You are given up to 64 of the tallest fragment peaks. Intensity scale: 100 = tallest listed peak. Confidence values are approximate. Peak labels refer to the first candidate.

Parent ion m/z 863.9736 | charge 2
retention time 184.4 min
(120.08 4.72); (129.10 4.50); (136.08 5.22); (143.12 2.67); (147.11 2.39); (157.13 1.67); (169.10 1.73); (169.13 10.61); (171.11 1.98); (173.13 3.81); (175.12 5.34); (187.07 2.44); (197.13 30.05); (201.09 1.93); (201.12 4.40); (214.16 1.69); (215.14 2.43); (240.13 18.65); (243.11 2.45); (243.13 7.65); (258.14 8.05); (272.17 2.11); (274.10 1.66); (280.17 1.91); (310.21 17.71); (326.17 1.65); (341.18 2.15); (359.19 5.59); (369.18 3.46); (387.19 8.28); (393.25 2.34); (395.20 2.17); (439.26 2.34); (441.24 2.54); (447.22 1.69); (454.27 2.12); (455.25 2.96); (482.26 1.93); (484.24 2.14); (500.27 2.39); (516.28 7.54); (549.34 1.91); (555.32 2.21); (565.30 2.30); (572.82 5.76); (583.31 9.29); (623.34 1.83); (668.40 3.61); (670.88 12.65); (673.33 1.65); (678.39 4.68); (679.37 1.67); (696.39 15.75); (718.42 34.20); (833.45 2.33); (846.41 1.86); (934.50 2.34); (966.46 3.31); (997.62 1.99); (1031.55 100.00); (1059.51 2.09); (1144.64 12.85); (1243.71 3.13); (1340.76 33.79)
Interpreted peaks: -
Suggested sequence: unknown
Measured neutral mass: 1725.933 Da

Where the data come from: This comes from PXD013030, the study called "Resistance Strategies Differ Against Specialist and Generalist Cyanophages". Experimental condition: organism: Synechococcus; treatment: cyanophage infection. For digestion, trypsin was used. Tandem mass spectra were obtained on Q Exactive by means of HCD fragmentation.